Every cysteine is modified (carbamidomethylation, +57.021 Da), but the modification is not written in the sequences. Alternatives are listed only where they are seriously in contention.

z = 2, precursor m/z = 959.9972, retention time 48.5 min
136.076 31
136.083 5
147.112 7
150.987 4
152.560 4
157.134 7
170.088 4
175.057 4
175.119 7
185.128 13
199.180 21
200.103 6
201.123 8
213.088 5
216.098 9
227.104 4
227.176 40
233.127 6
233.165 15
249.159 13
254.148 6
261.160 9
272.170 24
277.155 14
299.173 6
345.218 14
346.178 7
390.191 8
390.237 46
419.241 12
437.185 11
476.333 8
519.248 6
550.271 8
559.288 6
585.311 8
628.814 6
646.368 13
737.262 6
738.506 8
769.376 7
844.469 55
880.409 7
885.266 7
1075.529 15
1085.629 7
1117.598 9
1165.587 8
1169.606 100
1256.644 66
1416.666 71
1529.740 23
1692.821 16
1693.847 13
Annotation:
175.119 y1 +R
272.170 y2 +P
419.241 y3 +F
646.368 y6 +GGL
844.469 y8 +PT
1169.606 y11 +PNN
585.311 y11 2+
1256.644 y12 +S
628.814 y12 2+
1416.666 y13 +C
1529.740 y14 +L
1692.821 y15 +Y
227.176 b2 +LI
390.237 b3 +Y
1075.529 b9
199.180 a2
216.098 int(TGG)
233.165 int(LF-CO)
249.159 int(IY-CO)
261.160 int(LF)
277.155 int(IY)
437.185 int(YLC)
550.271 int(IYLC)
136.076 Imm-Y
Possible sequences: {"LIYLCSPNNPTGGLFPR": 0.99}
Theoretical neutral mass: 1917.9771 Da
Error: +1.4 ppm
Matched intensity: 75%
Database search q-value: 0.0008
Organism: Pseudoramibacter alactolyticus
Measured neutral mass: 1917.980 Da
Order not shown by the fragments: P7-N9, P10-T11, G12-L14

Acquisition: Species in the dataset: Anaerostipes caccae and Pseudoramibacter alactolyticus. The sample: material: cells; time: mid-exponential phase. enzyme=trypsin. The mass spectrometer used was Q Exactive, with HCD as the fragmentation method.